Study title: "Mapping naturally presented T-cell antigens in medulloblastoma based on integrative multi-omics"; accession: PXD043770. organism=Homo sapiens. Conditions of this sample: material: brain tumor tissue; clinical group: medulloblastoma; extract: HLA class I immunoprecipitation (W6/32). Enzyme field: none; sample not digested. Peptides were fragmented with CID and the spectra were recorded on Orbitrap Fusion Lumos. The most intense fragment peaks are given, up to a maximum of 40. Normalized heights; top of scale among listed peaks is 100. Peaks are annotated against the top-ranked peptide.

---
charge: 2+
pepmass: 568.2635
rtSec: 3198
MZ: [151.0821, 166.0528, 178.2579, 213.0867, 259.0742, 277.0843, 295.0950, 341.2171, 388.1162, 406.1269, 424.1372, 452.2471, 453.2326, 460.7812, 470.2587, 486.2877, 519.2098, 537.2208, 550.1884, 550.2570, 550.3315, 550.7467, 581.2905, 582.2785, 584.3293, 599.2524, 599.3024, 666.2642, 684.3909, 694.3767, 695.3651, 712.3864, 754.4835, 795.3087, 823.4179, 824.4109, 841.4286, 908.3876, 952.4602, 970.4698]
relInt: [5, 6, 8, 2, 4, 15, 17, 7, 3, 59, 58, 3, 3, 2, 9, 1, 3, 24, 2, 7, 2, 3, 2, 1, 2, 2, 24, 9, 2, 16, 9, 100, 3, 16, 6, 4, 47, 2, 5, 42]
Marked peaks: 166.0528 [y1 +M[Oxidation]], 295.0950 [y2 +E], 424.1372 [y3 +E], 537.2208 [y4 +I], 666.2642 [y5 +E], 795.3087 [y6 +E], 908.3876 [y7 +I], 341.2171 [b3 +QVI], 470.2587 [b4 +E], 599.3024 [b5 +E], 712.3864 [b6 +I], 841.4286 [b7 +E], 970.4698 [b8 +E], 277.0843 [y2-H2O], 406.1269 [y3-H2O], 519.2098 [y4-H2O], 452.2471 [b4-H2O], 453.2326 [b4-NH3], 581.2905 [b5-H2O], 582.2785 [b5-NH3], 694.3767 [b6-H2O], 695.3651 [b6-NH3], 823.4179 [b7-H2O], 952.4602 [b8-H2O], 684.3909 [a6]
Candidate: QVIEEIEEM[Oxidation] [very strong, 99%]
Mass error: +0.9 ppm | Order taken from the database: Q1-V2